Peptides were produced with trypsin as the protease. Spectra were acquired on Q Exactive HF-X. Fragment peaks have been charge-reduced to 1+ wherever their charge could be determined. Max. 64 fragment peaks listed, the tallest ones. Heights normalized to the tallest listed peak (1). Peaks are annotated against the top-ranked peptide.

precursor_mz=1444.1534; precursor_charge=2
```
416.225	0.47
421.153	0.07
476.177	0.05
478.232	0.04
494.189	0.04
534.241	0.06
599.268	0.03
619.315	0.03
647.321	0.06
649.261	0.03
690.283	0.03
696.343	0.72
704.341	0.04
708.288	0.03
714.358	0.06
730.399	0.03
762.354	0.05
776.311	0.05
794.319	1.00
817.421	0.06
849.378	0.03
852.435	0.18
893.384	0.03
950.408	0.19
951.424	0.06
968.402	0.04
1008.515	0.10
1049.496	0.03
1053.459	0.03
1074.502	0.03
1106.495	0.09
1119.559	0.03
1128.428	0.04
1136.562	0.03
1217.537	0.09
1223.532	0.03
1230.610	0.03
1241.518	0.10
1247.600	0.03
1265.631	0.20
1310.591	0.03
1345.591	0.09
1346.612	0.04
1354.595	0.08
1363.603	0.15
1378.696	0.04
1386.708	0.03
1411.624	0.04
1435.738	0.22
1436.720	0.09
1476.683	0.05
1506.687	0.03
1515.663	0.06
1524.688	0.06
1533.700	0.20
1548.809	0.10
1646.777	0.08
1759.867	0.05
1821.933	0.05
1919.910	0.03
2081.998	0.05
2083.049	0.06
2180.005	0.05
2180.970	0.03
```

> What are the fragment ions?
y_4	416.225
y_8	794.319
y_9 +V	893.384
y_10 +G	950.408
y_11 +V	1049.496
y_12 +G	1106.495
y_14 +EQ	1363.603
y_15 +I	1476.683
y_16 +G	1533.700
y_17 +L	1646.777
y_18 +L	1759.867
y_19 +C[Carbamidomethyl]	1919.910
y_21 +PY	2180.005
b_7	708.288
b_9 +PY	968.402
b_10 +C[Carbamidomethyl]	1128.428
b_11 +L	1241.518
b_12 +L	1354.595
b_13 +G	1411.624
b_14 +I	1524.688
y_8-H3PO4	696.343
y_8-H2O	776.311
y_10-H3PO4	852.435
y_12-H3PO4	1008.515
y_13-H3PO4	1136.562
y_13-NH3	1217.537
y_14-H3PO4	1265.631
y_14-H2O	1345.591
y_15-H3PO4	1378.696
y_16-H3PO4	1435.738
y_17-H3PO4	1548.809
y_19-H3PO4	1821.933
b_7-H2O	690.283
b_14-H2O	1506.687
PYC[Carbamidomethyl] internal	421.153
PYC[Carbamidomethyl]L internal	534.241
PYC[Carbamidomethyl]LL internal	647.321
PYC[Carbamidomethyl]LLG internal	704.341

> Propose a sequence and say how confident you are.
DVSGFSDPYC[Carbamidomethyl]LLGIEQGVGVPGGS[Phospho]PGSR [firm, 98%]